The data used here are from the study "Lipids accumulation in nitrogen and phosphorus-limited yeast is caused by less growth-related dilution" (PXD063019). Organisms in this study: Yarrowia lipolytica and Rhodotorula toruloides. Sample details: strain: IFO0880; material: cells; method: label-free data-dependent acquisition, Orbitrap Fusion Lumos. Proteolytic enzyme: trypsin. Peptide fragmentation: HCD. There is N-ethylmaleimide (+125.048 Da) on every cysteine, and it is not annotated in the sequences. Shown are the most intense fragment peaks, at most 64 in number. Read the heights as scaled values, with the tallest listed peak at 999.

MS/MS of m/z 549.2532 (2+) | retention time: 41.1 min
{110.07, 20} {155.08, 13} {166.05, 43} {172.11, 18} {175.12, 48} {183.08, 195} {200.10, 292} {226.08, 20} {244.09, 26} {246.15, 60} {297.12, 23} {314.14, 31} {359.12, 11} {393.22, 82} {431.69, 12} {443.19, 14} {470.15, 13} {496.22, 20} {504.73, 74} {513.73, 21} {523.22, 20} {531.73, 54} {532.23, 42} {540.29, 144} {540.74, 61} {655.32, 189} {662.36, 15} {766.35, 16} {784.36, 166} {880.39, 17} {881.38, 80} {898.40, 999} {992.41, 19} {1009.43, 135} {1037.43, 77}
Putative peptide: AQNEDFFAR
ID confidence: secure
PTMs: none
Chemical formula: C48H68N14O16
Calculated monoisotopic mass: 1096.4938 Da
Mass error: -1.8 ppm
Share of listed intensity explained: 89%
Bonds covered: 8 of 8
Order not shown by the fragments: none
Assignments: 175.12: y1 | 246.15: y2 | 393.22: y3 | 540.29: y4 | 655.32: y5 | 784.36: y6 | 898.40: y7 | 513.73: y8^2+ | 200.10: b2 | 314.14: b3 | 443.19: b4 | 766.35: y6-18 | 880.39: y7-18 | 881.38: y7-17 | 1009.43: y8-17 | 504.73: y8-18^2+ | 183.08: b2-17 | 297.12: b3-17 | 172.11: a2 | 540.74: prec-17^2+ | 226.08: internal NE-18 | 244.09: internal NE | 359.12: internal NED